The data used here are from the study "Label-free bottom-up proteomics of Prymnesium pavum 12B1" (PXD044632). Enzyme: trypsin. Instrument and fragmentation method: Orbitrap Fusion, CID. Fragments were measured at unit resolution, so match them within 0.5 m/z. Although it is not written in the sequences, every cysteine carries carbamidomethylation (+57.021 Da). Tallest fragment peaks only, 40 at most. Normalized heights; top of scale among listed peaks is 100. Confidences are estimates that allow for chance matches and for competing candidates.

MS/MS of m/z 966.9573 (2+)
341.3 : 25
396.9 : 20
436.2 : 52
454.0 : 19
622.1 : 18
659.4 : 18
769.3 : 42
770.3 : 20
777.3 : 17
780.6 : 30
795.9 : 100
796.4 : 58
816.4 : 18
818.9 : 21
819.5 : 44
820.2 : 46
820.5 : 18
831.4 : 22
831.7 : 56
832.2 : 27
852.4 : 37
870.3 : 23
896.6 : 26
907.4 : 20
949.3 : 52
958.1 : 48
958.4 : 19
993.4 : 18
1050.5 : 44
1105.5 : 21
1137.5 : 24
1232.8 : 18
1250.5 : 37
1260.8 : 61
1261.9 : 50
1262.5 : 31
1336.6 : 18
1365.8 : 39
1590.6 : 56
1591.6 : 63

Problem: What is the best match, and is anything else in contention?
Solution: TAVAPQDLSGSHFGEFGGR
Assignment confidence: confident, 99%

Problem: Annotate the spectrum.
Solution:
  436.2 y_4
  622.1 y_6
  769.3 y_7
  770.3 y_7+i
  795.9 y_15²⁺
  796.4 b_8
  831.7 y_16²⁺
  907.4 y_18-H2O²⁺
  958.1 p-H2O²⁺
  993.4 y_9
  1050.5 y_10
  1137.5 y_11
  1250.5 y_12
  1590.6 y_15
  1591.6 y_15+i

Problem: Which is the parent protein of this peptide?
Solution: Tryptophan synthase (AB1Y20_005804, A0AB34J0V0), residues 295 to 313.

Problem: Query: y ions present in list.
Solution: y4, y6, y7, y9, y10, y11, y12, y15 and y16.